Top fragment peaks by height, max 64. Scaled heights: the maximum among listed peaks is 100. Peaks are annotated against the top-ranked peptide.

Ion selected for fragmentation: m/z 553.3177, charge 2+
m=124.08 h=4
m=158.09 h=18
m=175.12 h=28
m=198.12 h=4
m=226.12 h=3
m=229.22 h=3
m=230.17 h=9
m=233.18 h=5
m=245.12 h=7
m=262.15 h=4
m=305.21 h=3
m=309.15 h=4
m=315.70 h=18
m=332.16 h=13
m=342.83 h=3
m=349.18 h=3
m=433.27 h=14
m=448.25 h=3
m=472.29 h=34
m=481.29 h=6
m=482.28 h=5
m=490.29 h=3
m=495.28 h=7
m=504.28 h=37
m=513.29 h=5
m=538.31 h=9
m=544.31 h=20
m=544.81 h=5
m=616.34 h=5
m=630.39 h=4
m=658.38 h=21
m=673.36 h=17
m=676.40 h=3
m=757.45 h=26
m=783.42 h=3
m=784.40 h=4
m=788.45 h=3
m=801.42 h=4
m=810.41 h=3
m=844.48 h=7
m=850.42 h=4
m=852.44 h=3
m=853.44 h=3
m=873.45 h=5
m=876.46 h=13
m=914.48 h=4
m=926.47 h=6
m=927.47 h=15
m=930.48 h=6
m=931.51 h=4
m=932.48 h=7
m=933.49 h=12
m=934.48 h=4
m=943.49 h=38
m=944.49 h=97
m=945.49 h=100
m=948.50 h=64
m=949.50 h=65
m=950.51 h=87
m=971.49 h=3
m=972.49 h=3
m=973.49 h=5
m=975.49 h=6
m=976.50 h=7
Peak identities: y1 +R 175.12, y2 +S 262.15, y3 +S 349.18, y4 +V 448.25, y6 +S(-18.01)V 616.34, y7 +G 673.36, b1 +(+304.21)-Q 433.27, b2 +G 490.29, b4 +S(-18.01)V 658.38, b5 +V 757.45, b6 +S 844.48, b7 +S 931.51, y1-NH3 158.09, y2-NH3 245.12, y3-NH3 332.16, b2-H2O 472.29, a4 630.39, prec-H2O++ 544.31, prec-NH3++ 544.81, int. GS(-18.01)V 226.12, tag ion 305.21
Best match: (+304.21)-QGS(-18.01)VVSSR, fairly high
Molecular formula: C40[13C]7H81N13[15N]2O15; Precursor mass error: -0.3 ppm; Bonds covered: 6 of 7; Protein: FERM domain-containing protein 8 (FRMD8, Q9BZ67); Position in protein: 406-413; Organism: Homo sapiens; Order not shown by the fragments: S3-V4

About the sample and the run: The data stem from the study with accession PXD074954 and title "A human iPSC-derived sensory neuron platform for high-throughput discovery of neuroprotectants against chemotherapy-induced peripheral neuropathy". The sample analysed here came from Homo sapiens. Conditions of this sample: run type: fraction series; extract: Fe-NTA phosphopeptide enrichment; fraction: 9. The enzyme used for digestion was trypsin. Instrument and fragmentation method: Orbitrap Ascend, HCD.